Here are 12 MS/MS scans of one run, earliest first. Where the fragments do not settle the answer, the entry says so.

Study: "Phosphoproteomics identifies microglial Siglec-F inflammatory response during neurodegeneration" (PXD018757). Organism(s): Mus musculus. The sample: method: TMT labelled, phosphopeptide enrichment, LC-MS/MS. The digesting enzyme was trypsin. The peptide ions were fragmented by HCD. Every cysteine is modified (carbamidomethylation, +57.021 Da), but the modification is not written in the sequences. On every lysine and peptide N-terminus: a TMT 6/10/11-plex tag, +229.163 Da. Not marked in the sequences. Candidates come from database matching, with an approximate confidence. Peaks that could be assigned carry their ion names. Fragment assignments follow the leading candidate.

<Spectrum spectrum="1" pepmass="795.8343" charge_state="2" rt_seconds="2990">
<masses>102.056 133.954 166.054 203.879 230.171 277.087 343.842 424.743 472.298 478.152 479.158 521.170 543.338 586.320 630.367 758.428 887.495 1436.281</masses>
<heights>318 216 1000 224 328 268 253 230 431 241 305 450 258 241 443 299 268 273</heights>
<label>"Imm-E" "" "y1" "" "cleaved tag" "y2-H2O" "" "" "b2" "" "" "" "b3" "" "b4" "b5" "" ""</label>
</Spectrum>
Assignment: LEASQQNS(+79.97)EEM(+15.99)
Assignment confidence: 99%
Error: +3.6 ppm | Protein match: B-cell CLL/lymphoma 7 protein family member A (Bcl7a, Q9CXE2) | Taxon: Mus musculus

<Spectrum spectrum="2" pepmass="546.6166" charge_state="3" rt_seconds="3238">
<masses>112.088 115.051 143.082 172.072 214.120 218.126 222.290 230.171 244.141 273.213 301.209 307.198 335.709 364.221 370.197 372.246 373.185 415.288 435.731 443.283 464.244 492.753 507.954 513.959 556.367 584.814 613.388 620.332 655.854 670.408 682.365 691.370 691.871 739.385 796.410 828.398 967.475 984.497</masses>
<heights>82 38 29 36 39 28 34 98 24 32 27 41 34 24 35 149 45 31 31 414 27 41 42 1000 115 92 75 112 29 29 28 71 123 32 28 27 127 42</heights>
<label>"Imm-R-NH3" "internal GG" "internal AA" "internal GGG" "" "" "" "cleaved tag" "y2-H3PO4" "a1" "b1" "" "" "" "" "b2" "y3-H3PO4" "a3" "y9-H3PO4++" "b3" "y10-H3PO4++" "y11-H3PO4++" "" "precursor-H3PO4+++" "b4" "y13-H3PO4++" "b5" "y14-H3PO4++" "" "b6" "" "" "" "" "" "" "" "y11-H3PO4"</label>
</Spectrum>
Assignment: AAALGGGGGGLRES(+79.97)R
Assignment confidence: 99%
Error: +1.9 ppm | Protein match: Potassium voltage-gated channel subfamily KQT member 5 (Kcnq5, Q9JK45) | Taxon: Mus musculus

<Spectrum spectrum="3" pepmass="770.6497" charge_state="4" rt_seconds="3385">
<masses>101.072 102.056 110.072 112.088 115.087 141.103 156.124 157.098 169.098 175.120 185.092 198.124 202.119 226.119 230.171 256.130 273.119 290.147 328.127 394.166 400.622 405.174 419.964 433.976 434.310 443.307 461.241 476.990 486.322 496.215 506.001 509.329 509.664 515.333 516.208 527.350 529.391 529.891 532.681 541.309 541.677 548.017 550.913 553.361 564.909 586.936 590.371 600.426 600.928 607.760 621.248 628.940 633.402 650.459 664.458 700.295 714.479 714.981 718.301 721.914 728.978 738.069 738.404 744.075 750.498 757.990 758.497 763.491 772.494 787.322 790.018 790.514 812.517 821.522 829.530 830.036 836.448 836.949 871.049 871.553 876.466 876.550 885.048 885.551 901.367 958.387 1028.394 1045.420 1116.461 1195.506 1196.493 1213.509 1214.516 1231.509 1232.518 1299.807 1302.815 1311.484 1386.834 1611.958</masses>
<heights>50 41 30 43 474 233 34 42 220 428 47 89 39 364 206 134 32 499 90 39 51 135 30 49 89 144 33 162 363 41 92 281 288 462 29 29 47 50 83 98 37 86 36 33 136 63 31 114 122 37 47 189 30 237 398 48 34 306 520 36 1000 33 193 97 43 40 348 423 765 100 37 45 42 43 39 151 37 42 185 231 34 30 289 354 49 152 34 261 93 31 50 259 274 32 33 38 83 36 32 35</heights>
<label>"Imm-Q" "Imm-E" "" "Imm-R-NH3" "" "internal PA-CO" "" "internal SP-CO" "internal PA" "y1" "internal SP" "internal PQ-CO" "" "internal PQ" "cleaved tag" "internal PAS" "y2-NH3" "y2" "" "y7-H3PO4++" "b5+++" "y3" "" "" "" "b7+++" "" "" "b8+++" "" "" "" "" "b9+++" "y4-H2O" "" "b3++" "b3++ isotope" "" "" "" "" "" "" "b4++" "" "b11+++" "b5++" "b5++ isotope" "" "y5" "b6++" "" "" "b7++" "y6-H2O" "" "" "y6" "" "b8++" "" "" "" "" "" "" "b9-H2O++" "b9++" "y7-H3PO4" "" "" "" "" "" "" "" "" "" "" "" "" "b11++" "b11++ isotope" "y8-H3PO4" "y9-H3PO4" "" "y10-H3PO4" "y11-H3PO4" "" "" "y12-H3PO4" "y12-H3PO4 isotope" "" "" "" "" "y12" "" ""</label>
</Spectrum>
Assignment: KKLAAGAESPQPASGNS(+79.97)PSEDDR
Assignment confidence: 99%
Error: +3.4 ppm | Protein match: Protein kinase C epsilon type (Prkce, P16054) | Taxon: Mus musculus

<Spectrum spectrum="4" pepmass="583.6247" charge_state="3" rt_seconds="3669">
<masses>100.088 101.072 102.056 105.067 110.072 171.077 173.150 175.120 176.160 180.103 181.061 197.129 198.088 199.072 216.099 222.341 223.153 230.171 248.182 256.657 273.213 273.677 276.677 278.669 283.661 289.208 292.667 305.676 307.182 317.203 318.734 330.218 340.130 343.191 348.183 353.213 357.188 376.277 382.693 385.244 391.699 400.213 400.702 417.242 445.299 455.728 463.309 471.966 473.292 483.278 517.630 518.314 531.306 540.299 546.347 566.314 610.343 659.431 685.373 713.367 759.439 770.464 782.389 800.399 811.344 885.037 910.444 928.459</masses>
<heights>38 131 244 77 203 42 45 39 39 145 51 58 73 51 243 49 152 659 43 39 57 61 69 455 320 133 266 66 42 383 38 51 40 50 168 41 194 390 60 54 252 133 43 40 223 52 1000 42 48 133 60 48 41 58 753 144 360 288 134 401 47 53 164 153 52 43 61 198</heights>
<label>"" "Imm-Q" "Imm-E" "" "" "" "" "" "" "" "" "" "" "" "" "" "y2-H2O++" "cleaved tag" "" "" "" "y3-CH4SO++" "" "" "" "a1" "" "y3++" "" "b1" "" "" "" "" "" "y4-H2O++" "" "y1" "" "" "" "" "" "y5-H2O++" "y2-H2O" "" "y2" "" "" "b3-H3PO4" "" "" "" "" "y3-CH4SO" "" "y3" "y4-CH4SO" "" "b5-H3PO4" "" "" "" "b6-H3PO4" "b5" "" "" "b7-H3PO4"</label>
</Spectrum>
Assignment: SPS(+79.97)TESQLM(+15.99)SK
Assignment confidence: 65%
Next best: SPST(+79.97)ESQLM(+15.99)SK 30%
The peaks do not settle the modification site.
Protein match: Beta-adducin (Add2, Q9QYB8) | Taxon: Mus musculus

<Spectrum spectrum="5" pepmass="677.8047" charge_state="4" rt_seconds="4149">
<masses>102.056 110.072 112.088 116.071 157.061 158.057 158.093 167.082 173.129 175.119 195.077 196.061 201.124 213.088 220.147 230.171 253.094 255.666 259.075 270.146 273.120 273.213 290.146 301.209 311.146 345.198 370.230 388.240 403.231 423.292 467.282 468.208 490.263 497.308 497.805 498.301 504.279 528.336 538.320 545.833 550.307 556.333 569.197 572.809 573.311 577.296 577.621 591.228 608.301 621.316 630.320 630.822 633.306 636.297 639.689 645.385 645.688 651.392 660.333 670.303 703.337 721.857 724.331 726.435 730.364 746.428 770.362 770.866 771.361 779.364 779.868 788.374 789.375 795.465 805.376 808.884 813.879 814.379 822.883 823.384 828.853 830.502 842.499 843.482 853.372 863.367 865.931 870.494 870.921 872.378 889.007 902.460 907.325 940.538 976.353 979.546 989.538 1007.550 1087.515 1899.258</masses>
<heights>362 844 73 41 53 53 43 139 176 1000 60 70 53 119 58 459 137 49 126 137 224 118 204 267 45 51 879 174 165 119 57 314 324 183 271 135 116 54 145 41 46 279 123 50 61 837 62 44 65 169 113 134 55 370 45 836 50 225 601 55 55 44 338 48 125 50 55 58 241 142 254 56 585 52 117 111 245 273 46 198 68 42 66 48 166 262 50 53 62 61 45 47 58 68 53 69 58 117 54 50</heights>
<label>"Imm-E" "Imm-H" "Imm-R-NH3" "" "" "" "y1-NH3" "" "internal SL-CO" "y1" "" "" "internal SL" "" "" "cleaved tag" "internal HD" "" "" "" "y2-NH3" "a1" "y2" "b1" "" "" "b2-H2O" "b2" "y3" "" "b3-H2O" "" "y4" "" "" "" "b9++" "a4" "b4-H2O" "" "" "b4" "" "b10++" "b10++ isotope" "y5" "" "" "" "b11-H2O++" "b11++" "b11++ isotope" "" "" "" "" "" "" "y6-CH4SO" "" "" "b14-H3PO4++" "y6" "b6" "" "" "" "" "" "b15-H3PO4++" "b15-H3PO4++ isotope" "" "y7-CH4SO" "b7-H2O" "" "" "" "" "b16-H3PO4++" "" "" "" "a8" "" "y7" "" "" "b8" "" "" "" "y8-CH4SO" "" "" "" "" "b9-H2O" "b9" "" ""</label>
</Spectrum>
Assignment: ASPALGSGHHDGS(+79.97)GDSLEM(+15.99)SSLDR
Assignment confidence: 50%
Next best: AS(+79.97)PALGSGHHDGSGDSLEM(+15.99)SSLDR 25%; ASPALGSGHHDGSGDS(+79.97)LEM(+15.99)SSLDR 20%
The peaks do not settle the modification site.

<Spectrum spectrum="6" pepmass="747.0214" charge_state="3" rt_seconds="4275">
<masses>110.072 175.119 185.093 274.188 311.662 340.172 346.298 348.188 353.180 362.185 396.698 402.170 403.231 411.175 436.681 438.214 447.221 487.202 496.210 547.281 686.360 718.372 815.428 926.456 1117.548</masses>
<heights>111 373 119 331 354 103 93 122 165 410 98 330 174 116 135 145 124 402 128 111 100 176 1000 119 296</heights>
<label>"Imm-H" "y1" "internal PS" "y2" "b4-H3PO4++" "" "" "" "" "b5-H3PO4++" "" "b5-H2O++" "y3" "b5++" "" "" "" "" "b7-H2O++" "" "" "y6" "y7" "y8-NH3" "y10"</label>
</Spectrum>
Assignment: GHS(+79.97)ETSTLSSQPSIDEVR
Assignment confidence: 75%
Next best: GHSET(+79.97)STLSSQPSIDEVR 15%
The peaks do not settle the modification site.

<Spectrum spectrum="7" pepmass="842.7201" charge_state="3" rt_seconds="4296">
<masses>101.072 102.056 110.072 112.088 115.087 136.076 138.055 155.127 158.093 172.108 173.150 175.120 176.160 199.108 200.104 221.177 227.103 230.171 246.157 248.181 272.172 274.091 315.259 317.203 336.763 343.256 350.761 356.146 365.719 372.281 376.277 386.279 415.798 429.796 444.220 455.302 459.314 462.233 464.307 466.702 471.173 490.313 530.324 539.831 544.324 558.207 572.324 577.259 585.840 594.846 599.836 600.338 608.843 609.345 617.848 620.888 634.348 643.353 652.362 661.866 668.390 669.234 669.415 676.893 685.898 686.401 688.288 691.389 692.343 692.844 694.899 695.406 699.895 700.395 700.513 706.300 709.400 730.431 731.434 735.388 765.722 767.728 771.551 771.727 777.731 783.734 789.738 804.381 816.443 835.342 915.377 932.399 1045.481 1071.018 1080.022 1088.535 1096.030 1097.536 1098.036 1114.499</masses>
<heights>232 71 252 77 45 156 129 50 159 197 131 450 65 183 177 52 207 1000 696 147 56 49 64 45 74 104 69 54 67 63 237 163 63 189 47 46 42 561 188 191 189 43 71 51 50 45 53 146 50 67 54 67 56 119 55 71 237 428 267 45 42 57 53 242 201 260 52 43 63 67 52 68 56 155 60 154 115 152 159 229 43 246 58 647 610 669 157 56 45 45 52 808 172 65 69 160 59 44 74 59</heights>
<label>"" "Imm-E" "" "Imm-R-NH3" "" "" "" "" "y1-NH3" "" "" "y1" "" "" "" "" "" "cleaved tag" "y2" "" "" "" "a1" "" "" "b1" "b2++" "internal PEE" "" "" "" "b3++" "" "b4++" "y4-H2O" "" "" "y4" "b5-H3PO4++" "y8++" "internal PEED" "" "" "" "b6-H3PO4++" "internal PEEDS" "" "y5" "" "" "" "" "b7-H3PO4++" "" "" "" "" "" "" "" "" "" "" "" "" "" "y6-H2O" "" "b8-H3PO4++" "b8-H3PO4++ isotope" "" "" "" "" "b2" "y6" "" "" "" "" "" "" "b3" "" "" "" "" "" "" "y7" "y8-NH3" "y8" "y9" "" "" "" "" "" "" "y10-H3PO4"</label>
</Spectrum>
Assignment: LKASS(+79.97)CES(+79.97)IPEEDSEAR
Assignment confidence: 90%
Next best: LKAS(+79.97)SCES(+79.97)IPEEDSEAR 5%
The peaks do not settle the modification site.
Error: +8.7 ppm | Protein match: A-kinase anchor protein SPHKAP (Sphkap, Q6NSW3) | Taxon: Mus musculus

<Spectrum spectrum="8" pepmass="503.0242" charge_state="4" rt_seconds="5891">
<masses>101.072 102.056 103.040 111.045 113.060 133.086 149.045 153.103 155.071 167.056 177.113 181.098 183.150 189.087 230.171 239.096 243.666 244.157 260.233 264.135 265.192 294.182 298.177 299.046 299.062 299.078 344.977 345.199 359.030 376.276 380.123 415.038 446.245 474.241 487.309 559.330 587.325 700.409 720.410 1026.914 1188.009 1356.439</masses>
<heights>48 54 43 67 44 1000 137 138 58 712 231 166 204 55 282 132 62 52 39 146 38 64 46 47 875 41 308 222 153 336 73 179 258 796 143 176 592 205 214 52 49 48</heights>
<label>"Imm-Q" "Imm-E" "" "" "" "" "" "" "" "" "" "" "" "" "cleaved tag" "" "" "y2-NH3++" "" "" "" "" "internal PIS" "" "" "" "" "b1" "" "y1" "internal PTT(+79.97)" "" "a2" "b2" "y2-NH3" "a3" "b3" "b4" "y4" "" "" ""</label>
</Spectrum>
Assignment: DEILPTT(+79.97)PISEQK
Assignment confidence: 80%
Next best: DEILPT(+79.97)TPISEQK 20%
The peaks do not settle the modification site.
Protein match: Small ribosomal subunit protein uS3 (Rps3, P62908) | Taxon: Mus musculus

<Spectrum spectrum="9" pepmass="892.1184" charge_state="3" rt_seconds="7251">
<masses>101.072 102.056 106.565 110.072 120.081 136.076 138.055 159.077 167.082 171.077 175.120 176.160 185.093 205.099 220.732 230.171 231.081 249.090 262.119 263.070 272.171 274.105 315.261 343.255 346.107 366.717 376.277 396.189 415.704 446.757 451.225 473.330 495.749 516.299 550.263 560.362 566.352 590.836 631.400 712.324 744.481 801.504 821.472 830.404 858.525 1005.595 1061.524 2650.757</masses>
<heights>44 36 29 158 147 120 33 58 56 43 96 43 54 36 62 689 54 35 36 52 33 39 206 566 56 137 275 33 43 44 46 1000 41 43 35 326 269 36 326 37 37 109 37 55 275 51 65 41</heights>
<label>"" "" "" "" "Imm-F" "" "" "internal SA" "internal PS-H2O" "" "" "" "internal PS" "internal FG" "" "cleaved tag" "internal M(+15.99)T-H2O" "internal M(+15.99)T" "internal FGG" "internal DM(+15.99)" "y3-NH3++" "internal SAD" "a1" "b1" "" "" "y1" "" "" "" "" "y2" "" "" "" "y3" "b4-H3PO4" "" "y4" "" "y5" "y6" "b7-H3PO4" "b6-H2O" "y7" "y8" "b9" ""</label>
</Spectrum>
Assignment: IPGS(+79.97)PSAAASSADM(+15.99)TFGGLASPK
Assignment confidence: 98%
Error: +7.7 ppm | Protein match: E3 ubiquitin-protein ligase MYCBP2 (Mycbp2, Q7TPH6) | Taxon: Mus musculus

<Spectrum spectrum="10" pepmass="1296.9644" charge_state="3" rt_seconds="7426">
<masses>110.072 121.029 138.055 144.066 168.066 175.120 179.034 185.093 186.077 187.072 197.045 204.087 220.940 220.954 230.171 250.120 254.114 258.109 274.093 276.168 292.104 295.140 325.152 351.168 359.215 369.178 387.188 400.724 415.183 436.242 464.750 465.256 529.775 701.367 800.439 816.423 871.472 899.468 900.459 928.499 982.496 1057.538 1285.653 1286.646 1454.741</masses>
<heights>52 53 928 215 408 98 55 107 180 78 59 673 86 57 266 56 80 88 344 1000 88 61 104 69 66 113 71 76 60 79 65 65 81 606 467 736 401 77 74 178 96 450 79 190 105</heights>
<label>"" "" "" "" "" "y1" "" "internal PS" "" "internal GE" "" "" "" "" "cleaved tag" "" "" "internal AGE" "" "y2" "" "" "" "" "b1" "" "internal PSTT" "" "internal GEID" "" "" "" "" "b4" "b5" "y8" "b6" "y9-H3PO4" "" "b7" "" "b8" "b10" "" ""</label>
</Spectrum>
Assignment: EINDVAGEIDSVTSSGTAPSTTVSTAATT(+79.97)PGSAIDTR
Assignment confidence: 60%

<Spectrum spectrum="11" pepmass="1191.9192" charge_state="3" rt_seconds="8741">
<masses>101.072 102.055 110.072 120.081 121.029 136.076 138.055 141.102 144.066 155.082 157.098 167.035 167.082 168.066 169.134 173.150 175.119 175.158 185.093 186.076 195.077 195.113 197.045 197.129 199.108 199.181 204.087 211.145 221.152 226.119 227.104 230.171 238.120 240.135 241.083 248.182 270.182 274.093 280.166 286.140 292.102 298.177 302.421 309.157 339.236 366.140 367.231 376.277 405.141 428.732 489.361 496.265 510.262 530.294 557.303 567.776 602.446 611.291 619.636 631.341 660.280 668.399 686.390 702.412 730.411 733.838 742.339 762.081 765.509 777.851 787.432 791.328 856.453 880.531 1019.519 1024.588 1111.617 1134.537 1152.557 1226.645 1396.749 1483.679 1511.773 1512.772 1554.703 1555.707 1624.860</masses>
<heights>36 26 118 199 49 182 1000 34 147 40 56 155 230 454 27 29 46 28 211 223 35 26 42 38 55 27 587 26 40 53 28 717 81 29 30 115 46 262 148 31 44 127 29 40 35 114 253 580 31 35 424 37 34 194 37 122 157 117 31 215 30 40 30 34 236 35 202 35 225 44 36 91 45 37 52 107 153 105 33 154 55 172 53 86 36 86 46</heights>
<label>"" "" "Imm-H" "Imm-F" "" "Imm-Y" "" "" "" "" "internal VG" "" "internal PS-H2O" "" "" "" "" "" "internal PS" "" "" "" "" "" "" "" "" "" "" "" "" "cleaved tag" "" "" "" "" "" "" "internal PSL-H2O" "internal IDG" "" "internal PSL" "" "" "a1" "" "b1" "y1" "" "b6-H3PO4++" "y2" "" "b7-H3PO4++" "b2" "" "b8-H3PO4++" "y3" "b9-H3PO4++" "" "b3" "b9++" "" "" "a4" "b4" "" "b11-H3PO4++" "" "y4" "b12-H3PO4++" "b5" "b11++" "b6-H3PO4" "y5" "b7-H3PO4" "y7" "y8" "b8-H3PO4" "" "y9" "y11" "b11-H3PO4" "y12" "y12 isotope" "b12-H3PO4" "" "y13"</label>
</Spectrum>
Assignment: HYTVGS(+79.97)YDSFDAPSLIDGIDSGSDYIIK
Assignment confidence: 98%
Error: +9.8 ppm | Protein match: SH3 and multiple ankyrin repeat domains protein 1 (Shank1, D3YZU1) | Taxon: Mus musculus

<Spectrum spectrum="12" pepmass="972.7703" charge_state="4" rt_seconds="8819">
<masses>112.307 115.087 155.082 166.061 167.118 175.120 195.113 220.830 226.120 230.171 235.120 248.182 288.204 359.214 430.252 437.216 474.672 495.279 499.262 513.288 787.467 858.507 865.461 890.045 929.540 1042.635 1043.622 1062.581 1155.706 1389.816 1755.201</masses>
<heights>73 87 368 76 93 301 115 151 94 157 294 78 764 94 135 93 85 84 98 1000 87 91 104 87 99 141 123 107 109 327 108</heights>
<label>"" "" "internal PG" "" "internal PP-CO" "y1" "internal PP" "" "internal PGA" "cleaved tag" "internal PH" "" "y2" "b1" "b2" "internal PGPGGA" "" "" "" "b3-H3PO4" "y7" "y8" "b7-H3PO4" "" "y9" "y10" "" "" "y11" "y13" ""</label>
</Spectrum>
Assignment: EAT(+79.97)PPGTPGAPPPPATAPGPGGATAAPHLLAASILADLR
Assignment confidence: 80%
Next best: EATPPGT(+79.97)PGAPPPPATAPGPGGATAAPHLLAASILADLR 5%
The peaks do not settle the modification site.